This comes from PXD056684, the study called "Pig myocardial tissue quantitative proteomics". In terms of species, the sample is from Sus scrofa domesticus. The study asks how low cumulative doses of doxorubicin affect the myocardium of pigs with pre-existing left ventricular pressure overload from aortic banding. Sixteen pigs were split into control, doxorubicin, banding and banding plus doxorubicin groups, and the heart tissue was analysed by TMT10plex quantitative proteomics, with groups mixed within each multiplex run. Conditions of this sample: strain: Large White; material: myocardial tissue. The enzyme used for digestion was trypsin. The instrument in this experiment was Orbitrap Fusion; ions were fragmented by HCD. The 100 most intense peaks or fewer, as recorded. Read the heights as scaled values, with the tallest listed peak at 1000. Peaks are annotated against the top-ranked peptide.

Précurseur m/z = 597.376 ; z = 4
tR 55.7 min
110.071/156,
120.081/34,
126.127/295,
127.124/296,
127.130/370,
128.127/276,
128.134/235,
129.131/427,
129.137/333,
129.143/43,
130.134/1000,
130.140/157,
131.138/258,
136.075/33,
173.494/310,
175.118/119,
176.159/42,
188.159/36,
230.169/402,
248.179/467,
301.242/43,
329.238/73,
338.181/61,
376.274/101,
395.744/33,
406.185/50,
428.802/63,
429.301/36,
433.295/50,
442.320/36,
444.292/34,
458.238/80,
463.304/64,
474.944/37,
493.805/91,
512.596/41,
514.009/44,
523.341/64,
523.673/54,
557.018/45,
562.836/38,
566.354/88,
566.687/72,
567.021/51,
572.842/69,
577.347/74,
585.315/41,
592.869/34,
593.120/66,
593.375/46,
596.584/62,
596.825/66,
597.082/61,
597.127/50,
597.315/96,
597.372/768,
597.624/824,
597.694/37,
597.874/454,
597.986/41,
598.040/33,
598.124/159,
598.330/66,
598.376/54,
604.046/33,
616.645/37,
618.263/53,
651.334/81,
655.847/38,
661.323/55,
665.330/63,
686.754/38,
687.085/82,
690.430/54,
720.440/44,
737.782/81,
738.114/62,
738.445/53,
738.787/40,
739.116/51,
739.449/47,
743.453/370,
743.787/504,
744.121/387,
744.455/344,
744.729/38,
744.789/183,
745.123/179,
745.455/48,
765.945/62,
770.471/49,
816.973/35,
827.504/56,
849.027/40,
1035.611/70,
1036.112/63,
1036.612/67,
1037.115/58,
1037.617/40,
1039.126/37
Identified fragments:
* 130.134 = reporter ion
* 597.624 = precursor^4 M+1
* 597.372 = precursor^4
* 597.874 = precursor^4 M+2
* 129.131 = reporter ion
* 230.169 = intact tag
* 127.130 = reporter ion
* 129.137 = reporter ion
* 127.124 = reporter ion
* 126.127 = reporter ion
* 128.127 = reporter ion
* 131.138 = reporter ion
* 128.134 = reporter ion
* 598.124 = precursor^4 M+3
* 130.140 = reporter ion
* 376.274 = y1
* 566.354 = b9^3
* 687.085 = y12^3 M+1
* 577.347 = y3
* 329.238 = b1
* 566.687 = b9^3 M+1
* 593.120 = precursor-NH3^4
* 523.341 = b8^3
* 463.304 = y2
* 428.802 = b4^2
* 765.945 = y9^2
* 523.673 = b8^3 M+1
* 690.430 = y4
* 567.021 = b9^3 M+2
* 593.375 = precursor-NH3^4 M+1
* 129.143 = reporter ion
* 301.242 = a1
* 849.027 = b9^2
* 686.754 = y12^3
* 429.301 = b4^2 M+1
* 442.320 = b2
* 592.869 = precursor-H2O^4
* 604.046 = b10^3
Peptide matches:
1. (tmt)-VLGK(tmt)PK(tmt)QEELNSK(tmt) - 0.99
Mods: a TMT 6/10/11-plex tag on the N-terminus, a TMT 6/10/11-plex tag on K4, a TMT 6/10/11-plex tag on K6 and a TMT 6/10/11-plex tag on K13 | Elemental formula: C96[13C]16H192N22[15N]4O29 | Monoisotopic mass: 2385.4767 Da | Bonds covered: 8 of 12 | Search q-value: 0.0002 | Precursor neutral mass: 2385.475 Da | Order not fixed by the main ion series: G3-K4, P5-E8